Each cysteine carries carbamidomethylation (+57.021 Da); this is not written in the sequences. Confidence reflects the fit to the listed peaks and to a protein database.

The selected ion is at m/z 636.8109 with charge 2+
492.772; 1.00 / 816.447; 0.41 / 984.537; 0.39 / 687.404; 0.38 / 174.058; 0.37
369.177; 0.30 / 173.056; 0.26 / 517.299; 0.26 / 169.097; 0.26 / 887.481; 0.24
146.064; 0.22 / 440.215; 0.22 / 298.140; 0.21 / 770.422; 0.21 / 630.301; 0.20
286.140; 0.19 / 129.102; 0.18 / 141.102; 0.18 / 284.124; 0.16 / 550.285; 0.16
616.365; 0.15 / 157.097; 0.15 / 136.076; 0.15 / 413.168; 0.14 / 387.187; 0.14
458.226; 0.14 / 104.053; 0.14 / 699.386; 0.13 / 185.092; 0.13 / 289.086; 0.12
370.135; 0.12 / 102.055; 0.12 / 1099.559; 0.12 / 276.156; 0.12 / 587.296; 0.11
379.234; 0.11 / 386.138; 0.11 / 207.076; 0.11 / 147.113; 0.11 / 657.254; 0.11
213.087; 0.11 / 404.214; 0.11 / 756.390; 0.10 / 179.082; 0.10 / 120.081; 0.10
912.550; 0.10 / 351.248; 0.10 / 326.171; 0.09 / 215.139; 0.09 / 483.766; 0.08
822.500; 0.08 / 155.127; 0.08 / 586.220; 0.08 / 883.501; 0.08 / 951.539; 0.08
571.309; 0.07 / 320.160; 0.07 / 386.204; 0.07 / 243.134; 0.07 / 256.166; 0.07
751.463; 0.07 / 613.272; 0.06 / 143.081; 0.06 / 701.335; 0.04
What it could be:
- (+42.01)-MDPAEAVLQEK [99%]
PTMs: acetylation on the N-terminus | Monoisotopic mass: 1271.6068 Da | Precursor mass error: +0.4 ppm | Explained intensity: 65% | Taxon: Homo sapiens | Measured neutral mass: 1271.607 Da | Stretches of unproven order: none
Assignments:
  102.055 imm E
  104.053 imm M
  129.102 y1-H2O
  141.102 PA-CO internal
  146.064 a1
  147.113 y1
  169.097 PA internal
  174.058 b1
  185.092 DP-CO internal
  213.087 DP internal
  276.156 y2
  284.124 DPA internal
  289.086 b2
  298.140 PAE internal
  369.177 PAEA internal
  386.138 b3
  386.204 y3-H2O
  387.187 y3-NH3
  404.214 y3
  413.168 DPAE internal
  483.766 y9-H2O(2+)
  492.772 y9(2+)
  517.299 y4
  550.285 y10(2+)
  586.220 b5
  616.365 y5
  657.254 b6
  687.404 y6
  816.447 y7
  887.481 y8
  984.537 y9
  1099.559 y10

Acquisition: The sample is from Homo sapiens. Sample conditions: material: cells; strain: 143B.TK- and its rho0 derivative (mixed); method: SILAC labelling, Q Exactive; silac mix: rho0 cells versus parental 143B.TK- cells. Protein digestion was performed with trypsin. Fragment ions were generated by HCD.